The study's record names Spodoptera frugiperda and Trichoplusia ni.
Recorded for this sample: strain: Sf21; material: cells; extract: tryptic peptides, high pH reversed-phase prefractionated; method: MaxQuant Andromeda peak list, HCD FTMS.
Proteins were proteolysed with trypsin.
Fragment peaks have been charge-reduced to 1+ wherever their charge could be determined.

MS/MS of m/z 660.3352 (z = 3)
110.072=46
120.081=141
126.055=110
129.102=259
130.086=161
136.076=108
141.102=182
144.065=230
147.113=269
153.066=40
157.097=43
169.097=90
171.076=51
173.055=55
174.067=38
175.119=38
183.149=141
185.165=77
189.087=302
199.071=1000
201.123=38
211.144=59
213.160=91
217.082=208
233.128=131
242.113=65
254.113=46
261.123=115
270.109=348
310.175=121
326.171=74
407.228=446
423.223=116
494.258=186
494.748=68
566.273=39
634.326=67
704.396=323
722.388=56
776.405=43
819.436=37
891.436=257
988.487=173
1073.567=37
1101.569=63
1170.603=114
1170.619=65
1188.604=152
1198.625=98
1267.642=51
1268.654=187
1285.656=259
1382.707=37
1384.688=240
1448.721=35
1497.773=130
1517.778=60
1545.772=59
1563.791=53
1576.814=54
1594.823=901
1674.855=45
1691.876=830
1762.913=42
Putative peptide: DTAPPIDFFRDPLSPYK - firm
Mods: none
Formula: C93H135N21O27
Calculated mass: 1977.9836 Da
Mass error: +0.1 ppm
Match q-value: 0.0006
Organism: Spodoptera frugiperda
Order not fixed by the main ion series: D1-T2, D7-D11, P12-L13
Fragment annotation:
110.072=46 = none
120.081=141 = imm(F)
126.055=110 = none
129.102=259 = y1-H2O
130.086=161 = y1-NH3
136.076=108 = imm(Y)
141.102=182 = int(AP-CO)
144.065=230 = none
147.113=269 = y1
153.066=40 = none
157.097=43 = none
169.097=90 = int(AP)
171.076=51 = none
173.055=55 = none
174.067=38 = none
175.119=38 = none
183.149=141 = int(PI-CO)
185.165=77 = none
189.087=302 = a2
199.071=1000 = b2-H2O
201.123=38 = int(LS)
211.144=59 = int(PI)
213.160=91 = none
217.082=208 = b2
233.128=131 = int(PY-CO)
242.113=65 = none
254.113=46 = none
261.123=115 = int(PY)
270.109=348 = b3-H2O
310.175=121 = y2
326.171=74 = int(PID)
407.228=446 = y3
423.223=116 = int(PPID)
494.258=186 = y4
494.748=68 = none
566.273=39 = int(DFFR)
634.326=67 = none
704.396=323 = y6
722.388=56 = none
776.405=43 = int(PIDFFR)
819.436=37 = none
891.436=257 = none
988.487=173 = none
1073.567=37 = none
1101.569=63 = none
1170.603=114 = none
1170.619=65 = none
1188.604=152 = none
1198.625=98 = none
1267.642=51 = none
1268.654=187 = none
1285.656=259 = none
1382.707=37 = none
1384.688=240 = y11
1448.721=35 = none
1497.773=130 = y12
1517.778=60 = none
1545.772=59 = none
1563.791=53 = none
1576.814=54 = y13-H2O
1594.823=901 = y13
1674.855=45 = y14-NH3
1691.876=830 = y14
1762.913=42 = y15